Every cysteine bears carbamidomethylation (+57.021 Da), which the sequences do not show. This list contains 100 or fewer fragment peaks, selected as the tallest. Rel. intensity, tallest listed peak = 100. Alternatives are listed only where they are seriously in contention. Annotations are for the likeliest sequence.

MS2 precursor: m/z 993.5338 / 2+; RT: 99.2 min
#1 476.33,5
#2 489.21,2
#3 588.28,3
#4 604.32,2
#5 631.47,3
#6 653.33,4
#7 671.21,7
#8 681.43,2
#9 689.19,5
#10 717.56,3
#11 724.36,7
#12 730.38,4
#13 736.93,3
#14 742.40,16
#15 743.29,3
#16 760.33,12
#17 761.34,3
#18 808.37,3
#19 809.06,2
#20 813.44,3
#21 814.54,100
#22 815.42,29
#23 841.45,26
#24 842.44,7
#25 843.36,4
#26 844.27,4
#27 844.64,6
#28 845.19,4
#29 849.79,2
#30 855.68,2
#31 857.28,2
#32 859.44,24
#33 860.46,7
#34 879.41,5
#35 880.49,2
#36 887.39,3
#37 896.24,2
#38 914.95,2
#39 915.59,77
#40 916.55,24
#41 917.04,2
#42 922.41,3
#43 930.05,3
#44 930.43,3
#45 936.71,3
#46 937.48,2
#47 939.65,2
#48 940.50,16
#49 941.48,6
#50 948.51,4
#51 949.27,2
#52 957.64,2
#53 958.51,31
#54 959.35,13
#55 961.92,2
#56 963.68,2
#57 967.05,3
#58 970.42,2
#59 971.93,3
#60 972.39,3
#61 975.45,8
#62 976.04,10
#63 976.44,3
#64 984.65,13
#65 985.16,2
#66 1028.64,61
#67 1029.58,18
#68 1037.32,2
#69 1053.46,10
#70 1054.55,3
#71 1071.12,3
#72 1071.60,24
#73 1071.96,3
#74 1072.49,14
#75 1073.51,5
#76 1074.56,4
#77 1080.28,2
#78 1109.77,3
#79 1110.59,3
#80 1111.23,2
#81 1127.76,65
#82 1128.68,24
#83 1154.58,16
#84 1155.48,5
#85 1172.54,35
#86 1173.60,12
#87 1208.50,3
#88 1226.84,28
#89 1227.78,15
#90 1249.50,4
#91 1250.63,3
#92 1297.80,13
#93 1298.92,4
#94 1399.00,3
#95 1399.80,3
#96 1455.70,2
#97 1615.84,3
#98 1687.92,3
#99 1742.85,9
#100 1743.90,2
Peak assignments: y4 (476.33); y5 +Q (604.32); y6 +I (717.56); y7 +P (814.54); y8 +T (915.59); y9 +L (1028.64); y10 +V (1127.76); y11 +V (1226.84); y12 +A (1297.80); y15 +CGT (1615.84); b6 (588.28); b8 +TA (760.33); b9 +V (859.44); b10 +V (958.51); b11 +L (1071.60); b12 +T (1172.54); y10-H2O (1109.77); b8-H2O (742.40); b9-H2O (841.45); b10-H2O (940.50); b11-H2O (1053.46); b12-H2O (1154.58); prec-H2O²⁺ (984.65); b8-H2O iso1 (743.29); b8 iso1 (761.34); y7 iso1 (815.42); b9-H2O iso1 (842.44); b9 iso1 (860.46); y8 iso1 (916.55); b10-H2O iso1 (941.48); b10 iso1 (959.35); y9 iso1 (1029.58); b11-H2O iso1 (1054.55); y10 iso1 (1128.68); b12-H2O iso1 (1155.48); b12 iso1 (1173.60); y11 iso1 (1227.78); y12 iso1 (1298.92)
Putative peptide: EVAACGTAVVLTPIQSLTR
Confidence: 99%
Runners-up: none
PTMs: only the fixed ones
Monoisotopic mass: 1985.0616 Da
Mass error: -4.3 ppm
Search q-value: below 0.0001
Protein: Branched-chain-amino-acid transaminase (AB1Y20_015676, A0AB34K0Y0)
Position in protein: 294-312
Observed mass: 1985.053 Da

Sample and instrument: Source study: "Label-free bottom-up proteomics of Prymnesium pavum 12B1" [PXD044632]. Source species: Prymnesium parvum. Sample conditions: strain: 12B1; material: lyophilized cell pellet; extract: tryptic peptides (urea/SDS lysate). enzyme=trypsin. Acquisition: CID on Orbitrap Fusion. Expect fragment mass errors of up to 0.5 m/z.